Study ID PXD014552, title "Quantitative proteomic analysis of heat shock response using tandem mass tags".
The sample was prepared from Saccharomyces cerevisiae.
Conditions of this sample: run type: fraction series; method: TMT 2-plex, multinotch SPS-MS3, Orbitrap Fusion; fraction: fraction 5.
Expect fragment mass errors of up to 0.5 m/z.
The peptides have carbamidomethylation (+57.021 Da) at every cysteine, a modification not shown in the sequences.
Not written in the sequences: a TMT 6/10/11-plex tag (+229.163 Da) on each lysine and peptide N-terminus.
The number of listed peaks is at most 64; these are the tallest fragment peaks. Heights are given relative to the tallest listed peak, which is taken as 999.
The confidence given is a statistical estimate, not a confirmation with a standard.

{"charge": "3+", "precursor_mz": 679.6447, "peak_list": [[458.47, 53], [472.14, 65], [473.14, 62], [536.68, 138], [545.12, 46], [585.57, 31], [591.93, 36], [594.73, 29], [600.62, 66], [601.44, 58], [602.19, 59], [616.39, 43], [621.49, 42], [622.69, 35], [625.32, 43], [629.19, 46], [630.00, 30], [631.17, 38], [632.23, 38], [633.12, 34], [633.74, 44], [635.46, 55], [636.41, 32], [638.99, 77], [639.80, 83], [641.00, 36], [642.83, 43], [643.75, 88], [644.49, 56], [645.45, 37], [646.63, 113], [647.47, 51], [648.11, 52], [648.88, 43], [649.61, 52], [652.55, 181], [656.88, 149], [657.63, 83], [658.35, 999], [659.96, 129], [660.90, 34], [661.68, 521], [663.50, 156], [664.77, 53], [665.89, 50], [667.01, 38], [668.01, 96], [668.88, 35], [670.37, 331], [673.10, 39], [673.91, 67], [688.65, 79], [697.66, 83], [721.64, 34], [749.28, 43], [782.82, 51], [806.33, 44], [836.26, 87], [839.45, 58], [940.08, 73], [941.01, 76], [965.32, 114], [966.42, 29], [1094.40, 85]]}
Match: EGENM(+15.99)HEESFEANLR
Certainty: 99%
PTMs: oxidation on M5
Formula: C81[13C]4H130N23[15N]O32S
Monoisotopic mass: 2035.9108 Da
Precursor mass error: +0.7 ppm
Intensity explained: 11%
Cleavages seen: 7 of 14
Source protein: Vacuolar protein sorting-associated protein 54 (VPS54, Q12071)
Location: 186-200
Neutral mass: 2035.912 Da
Residues whose order the peaks leave open: E1-E3, N4-M5, E11-R15
Marked peaks:
536.68	b7^2+
545.12	b3
602.19	y5
749.28	y6
806.33	b5
836.26	y7
965.32	y8
966.42	y8 M+1
1094.40	y9